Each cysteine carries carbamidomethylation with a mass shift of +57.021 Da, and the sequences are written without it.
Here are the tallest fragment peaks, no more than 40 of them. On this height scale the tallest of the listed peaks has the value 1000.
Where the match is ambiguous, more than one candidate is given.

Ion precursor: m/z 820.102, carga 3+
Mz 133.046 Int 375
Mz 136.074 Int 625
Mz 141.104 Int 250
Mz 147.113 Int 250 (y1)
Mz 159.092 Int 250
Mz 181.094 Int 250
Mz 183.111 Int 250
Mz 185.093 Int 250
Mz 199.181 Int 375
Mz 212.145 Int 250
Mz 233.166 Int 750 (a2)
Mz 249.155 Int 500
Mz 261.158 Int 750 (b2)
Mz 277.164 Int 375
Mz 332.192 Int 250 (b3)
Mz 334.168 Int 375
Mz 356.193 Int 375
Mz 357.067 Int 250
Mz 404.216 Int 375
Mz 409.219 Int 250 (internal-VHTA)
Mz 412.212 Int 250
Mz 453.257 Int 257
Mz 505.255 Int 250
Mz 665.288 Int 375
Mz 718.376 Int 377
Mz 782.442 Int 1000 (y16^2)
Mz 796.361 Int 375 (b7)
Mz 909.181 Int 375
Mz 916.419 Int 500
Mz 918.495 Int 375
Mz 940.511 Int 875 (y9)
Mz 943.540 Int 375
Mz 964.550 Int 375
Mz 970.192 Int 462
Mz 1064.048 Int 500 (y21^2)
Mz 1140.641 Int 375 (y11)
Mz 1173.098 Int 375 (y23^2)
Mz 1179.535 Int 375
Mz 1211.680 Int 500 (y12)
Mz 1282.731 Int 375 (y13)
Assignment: LFASFDDVPIAAASIGQVHTAVTK
Probability correct: 90%
Mods: none
Elemental formula: C112H176N28O34
Explained intensity: 41%
Bond coverage: 10 of 23
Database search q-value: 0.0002
Precursor neutral mass: 2457.284 Da

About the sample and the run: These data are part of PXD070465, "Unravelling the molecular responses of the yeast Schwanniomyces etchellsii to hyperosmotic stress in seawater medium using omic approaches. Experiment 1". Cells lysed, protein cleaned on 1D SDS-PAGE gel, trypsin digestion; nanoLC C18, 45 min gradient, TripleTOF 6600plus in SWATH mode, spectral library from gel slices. Sample details: organism: Schwanniomyces etchellsii; strain: CECT 11406; material: yeast cells. The digestion used trypsin. Mass spectrometer: TripleTOF 6600+.